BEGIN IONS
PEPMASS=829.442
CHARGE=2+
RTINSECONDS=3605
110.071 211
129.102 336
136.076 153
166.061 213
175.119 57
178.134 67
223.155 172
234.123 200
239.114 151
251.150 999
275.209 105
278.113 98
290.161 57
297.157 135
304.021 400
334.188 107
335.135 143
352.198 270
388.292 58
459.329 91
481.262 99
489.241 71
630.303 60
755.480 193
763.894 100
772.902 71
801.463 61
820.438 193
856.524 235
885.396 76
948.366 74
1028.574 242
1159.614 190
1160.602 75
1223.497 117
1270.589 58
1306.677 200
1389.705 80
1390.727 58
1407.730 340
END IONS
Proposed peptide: LHTFMGDTPAQALKK - high
Mods: none
Formula: C74H120N20O21S
Intensity explained: 69%
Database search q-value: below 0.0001
Source protein: Flagellar biosynthesis protein FlhF (flhF, A0AAI8QG44)
Protein's organism: Helicobacter cinaedi
Neutral mass: 1656.869 Da
Peak annotations:
imm H: 110.07
y1-H2O: 129.10
a2: 223.16
int(HT): 239.11
b2: 251.15
y2: 275.21
int(PAQ): 297.16
b3-H2O: 334.19
b3: 352.20
y3: 388.29
y4: 459.33
b5: 630.30
y7: 755.48
y14-H2O(2+): 763.89
y14(2+): 772.90
parent-H2O(2+): 820.44
y8: 856.52
b8-H2O: 885.40
y10: 1028.57
y11: 1159.61
b12: 1270.59
y12: 1306.68
y13: 1407.73

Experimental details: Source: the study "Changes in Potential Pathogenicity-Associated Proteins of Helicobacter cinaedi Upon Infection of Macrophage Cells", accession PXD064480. The sample was taken from Helicobacter cinaedi CCUG 18818 = ATCC BAA-847. Proteome of Helicobacter cinaedi strain BAA-847 was profiled under standard culture conditions and after 24 h infection of M1-type macrophages derived from donor blood, to find proteins linked to pathogenicity and foam cell formation. The sample: strain: ATCC BAA-847. Peptides were generated by digestion with trypsin. Which instrument? Q Exactive HF.